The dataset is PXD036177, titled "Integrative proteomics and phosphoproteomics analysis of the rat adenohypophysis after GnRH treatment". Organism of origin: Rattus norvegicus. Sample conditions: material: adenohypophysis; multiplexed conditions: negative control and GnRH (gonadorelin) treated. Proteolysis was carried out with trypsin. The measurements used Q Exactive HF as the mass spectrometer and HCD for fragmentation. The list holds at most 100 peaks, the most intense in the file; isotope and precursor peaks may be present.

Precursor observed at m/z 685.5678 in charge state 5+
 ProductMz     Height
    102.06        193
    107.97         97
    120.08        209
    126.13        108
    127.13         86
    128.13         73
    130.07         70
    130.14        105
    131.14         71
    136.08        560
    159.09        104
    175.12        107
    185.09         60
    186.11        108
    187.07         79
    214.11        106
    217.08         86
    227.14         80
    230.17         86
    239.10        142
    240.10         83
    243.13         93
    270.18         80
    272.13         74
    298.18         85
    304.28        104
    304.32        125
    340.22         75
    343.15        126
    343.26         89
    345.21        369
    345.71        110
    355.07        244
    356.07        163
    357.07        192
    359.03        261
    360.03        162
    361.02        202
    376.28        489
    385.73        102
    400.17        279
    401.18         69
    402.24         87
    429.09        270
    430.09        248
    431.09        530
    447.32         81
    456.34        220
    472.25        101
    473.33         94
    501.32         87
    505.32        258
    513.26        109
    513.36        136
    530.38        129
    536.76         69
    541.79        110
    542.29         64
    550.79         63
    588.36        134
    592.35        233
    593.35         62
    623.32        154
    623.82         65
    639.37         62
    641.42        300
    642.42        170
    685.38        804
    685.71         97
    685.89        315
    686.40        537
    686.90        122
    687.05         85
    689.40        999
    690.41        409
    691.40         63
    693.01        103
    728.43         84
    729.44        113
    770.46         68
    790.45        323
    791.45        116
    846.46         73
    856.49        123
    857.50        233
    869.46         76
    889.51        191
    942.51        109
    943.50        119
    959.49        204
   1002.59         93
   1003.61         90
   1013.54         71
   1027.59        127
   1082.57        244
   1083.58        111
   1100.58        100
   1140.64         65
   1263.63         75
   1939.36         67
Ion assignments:
689.40: y4
136.08: Imm-Y
376.28: y1
690.41: y4 M+1
345.21: y4^2+
790.45: y5
641.42: b4
505.32: y2
1082.57: b9-18
592.35: y3
456.34: b2
102.06: Imm-E
889.51: y6
642.42: b4 M+1
513.36: b3
791.45: y5 M+1
1083.58: b9-18 M+1
345.71: y4^2+ M+1
942.51: b7
126.13: tag reporter
130.14: tag reporter
159.09: Imm-W
1100.58: b9
1002.59: y7
243.13: internal EI
343.26: b1
127.13: tag reporter
217.08: internal SE
230.17: cleaved tag
298.18: internal VTP
270.18: internal GVI
187.07: internal EG
1263.63: b10
272.13: internal DGV
128.13: tag reporter
131.14: tag reporter
1013.54: b8
770.46: b5
593.35: y3 M+1
185.09: internal PS
Leading candidate: (tmt)-ILGQEGDASYLASEISTWDGVIVTPSEK(tmt)
Match probability: 0.99
Modifications: a TMT 6/10/11-plex tag on the N-terminus and a TMT 6/10/11-plex tag on K28; Theoretical neutral mass: 3422.7863 Da; Explained intensity: 45%; Bonds covered: 16 of 27; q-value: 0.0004; Source protein: Interleukin enhancer-binding factor 2 (Ilf2, Q7TP98); Order taken from the database: G6-D7, L11-V21